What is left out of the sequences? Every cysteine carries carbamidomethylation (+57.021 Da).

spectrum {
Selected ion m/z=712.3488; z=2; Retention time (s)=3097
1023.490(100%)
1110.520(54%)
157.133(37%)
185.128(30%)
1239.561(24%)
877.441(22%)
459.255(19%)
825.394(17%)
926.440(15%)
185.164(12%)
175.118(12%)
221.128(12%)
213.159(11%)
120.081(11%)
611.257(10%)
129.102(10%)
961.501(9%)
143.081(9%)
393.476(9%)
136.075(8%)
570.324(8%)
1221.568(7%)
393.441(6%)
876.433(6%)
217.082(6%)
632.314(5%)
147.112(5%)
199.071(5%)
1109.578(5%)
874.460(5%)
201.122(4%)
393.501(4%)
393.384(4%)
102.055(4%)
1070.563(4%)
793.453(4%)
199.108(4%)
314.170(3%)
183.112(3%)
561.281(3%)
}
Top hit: ALESPTLTCFER
Reliability: 0.99
Calculated mass: 1422.6813 Da; Share of listed intensity explained: 65%; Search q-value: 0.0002; Measured neutral mass: 1422.683 Da; Residues whose order the peaks leave open: A1-L2, L7-T8, C9-E11
Ions assigned: imm. E 102.055, imm. F 120.081, a2 157.133, y1 175.118, b2 185.128, int ES-H2O 199.071, int PT 199.108, int ES 217.082, b3 314.170, y4 611.257, y6 825.394, y7 926.440, y8 1023.490, y9 1110.520, y10-H2O 1221.568, y10 1239.561

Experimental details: The sample is from Schistosoma mansoni. Recorded for this sample: material: esophageal fragment of adult worm; time: adult, 45 days after mouse infection. Enzyme: trypsin. Instrument | Q Exactive HF.